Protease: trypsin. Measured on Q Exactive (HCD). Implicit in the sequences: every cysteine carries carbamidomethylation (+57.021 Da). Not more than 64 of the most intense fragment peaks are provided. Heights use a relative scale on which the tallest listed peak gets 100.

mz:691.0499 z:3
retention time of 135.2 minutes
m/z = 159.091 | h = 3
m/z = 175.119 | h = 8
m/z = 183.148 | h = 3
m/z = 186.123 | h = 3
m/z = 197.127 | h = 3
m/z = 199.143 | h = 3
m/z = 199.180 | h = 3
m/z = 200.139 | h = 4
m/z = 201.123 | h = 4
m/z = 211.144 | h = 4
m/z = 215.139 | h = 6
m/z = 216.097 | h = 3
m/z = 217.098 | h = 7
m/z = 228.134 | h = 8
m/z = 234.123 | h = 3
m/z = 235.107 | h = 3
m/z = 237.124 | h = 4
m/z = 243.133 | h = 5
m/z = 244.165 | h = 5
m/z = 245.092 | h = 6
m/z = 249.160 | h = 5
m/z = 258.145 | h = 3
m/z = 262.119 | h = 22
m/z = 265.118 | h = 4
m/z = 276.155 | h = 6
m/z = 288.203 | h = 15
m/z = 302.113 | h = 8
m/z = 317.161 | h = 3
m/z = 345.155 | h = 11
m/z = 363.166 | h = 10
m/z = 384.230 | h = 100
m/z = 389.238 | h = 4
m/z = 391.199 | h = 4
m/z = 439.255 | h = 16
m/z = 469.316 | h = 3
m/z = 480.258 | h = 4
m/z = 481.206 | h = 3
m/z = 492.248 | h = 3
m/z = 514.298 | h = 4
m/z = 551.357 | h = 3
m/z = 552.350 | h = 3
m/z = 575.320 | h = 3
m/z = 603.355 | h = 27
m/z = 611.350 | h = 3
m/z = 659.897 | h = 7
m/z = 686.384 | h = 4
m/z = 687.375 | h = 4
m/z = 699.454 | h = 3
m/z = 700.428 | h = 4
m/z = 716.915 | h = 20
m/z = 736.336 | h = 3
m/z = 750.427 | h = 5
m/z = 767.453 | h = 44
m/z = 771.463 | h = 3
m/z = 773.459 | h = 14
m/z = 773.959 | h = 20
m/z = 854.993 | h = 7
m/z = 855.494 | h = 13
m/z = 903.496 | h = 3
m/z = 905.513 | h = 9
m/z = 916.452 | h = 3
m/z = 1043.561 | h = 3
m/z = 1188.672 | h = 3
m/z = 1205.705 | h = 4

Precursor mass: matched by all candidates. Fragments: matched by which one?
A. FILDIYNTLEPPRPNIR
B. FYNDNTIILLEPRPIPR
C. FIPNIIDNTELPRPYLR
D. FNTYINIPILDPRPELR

D.

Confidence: 0.99
Peak assignments: y1 = 175.119, y2 = 288.203, y4 = 514.298, y6 = 767.453, y6++ = 384.230, y10 = 1205.705, y10++ = 603.355, y11++ = 659.897, y12++ = 716.915, y13++ = 773.459, y14++ = 854.993, y15++ = 905.513, b2 = 262.119, b3 = 363.166, y6-NH3 = 750.427, y10-NH3 = 1188.672, b2-NH3 = 245.092, b3-H2O = 345.155, b6-NH3 = 736.336, a2 = 234.123, internal IP-CO = 183.148, internal IN-CO = 200.139, internal IP = 211.144, internal EL-CO = 215.139, internal NT = 216.097, internal IN = 228.134, internal TY-CO = 237.124, internal EL = 243.133, internal TY = 265.118, internal YIN = 391.199, internal PILD = 439.255, internal PRPE = 480.258, internal NTYI = 492.248, y13++ isotope = 773.959, y14++ isotope = 855.494